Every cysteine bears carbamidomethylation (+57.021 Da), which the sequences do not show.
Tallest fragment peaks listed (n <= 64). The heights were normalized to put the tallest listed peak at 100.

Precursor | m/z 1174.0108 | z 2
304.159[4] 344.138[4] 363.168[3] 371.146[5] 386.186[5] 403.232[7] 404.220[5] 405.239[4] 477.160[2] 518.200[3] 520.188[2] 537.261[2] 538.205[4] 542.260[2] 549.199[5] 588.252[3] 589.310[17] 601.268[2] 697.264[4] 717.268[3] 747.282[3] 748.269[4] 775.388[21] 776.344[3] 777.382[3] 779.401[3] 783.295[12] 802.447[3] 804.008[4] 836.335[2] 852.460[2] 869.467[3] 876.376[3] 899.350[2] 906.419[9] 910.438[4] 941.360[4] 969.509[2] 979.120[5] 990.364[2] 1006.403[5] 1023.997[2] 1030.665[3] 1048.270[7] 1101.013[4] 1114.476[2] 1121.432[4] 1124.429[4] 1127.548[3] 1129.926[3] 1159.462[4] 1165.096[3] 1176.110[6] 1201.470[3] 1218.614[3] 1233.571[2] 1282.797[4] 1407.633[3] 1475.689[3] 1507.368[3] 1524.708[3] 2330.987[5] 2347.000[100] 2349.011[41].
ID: TGTECFSASTDGQVMWWDIR
Match confidence: 0.90
Also possible: none close
Modifications: only the fixed ones; Chemical formula: C101H147N27O34S2; Theoretical neutral mass: 2346.0045 Da; Error: +1.1 ppm; Share of listed intensity explained: 45%; Cleavages seen: 7 of 19; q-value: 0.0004; From protein: Dynein axonemal intermediate chain 2 (Dnai2, A2AC93); Protein positions: 276-295; Protein's organism: Mus musculus; Observed mass: 2346.007 Da; Residues the ladder does not order: T1-C5, F6-S7, A8-S9, T10-V14, D18-R20
Labelled peaks:
304.159[4][unknown] 344.138[4][unknown] 363.168[3][unknown] 371.146[5][unknown] 386.186[5][unknown] 403.232[7][y3+] 404.220[5][unknown] 405.239[4][unknown] 477.160[2][unknown] 518.200[3][unknown] 520.188[2][unknown] 537.261[2][unknown] 538.205[4][unknown] 542.260[2][unknown] 549.199[5][b5+] 588.252[3][unknown] 589.310[17][y4+] 601.268[2][unknown] 697.264[4][unknown] 717.268[3][unknown] 747.282[3][unknown] 748.269[4][unknown] 775.388[21][y5+] 776.344[3][unknown] 777.382[3][unknown] 779.401[3][unknown] 783.295[12][b7+] 802.447[3][unknown] 804.008[4][unknown] 836.335[2][b8-H2O+] 852.460[2][unknown] 869.467[3][unknown] 876.376[3][unknown] 899.350[2][unknown] 906.419[9][y6+] 910.438[4][unknown] 941.360[4][b9+] 969.509[2][unknown] 979.120[5][unknown] 990.364[2][unknown] 1006.403[5][unknown] 1023.997[2][unknown] 1030.665[3][unknown] 1048.270[7][unknown] 1101.013[4][unknown] 1114.476[2][y19-H2O++] 1121.432[4][unknown] 1124.429[4][unknown] 1127.548[3][unknown] 1129.926[3][unknown] 1159.462[4][unknown] 1165.096[3][unknown] 1176.110[6][unknown] 1201.470[3][unknown] 1218.614[3][unknown] 1233.571[2][unknown] 1282.797[4][unknown] 1407.633[3][unknown] 1475.689[3][y12-H2O+] 1507.368[3][unknown] 1524.708[3][unknown] 2330.987[5][unknown] 2347.000[100][parent+] 2349.011[41][unknown].

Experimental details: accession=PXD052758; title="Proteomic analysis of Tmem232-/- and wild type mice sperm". This sample is of Mus musculus origin. enzyme=trypsin. The mass spectrometer used for acquisition was timsTOF Pro. Fragment peaks have been charge-reduced to 1+ wherever their charge could be determined.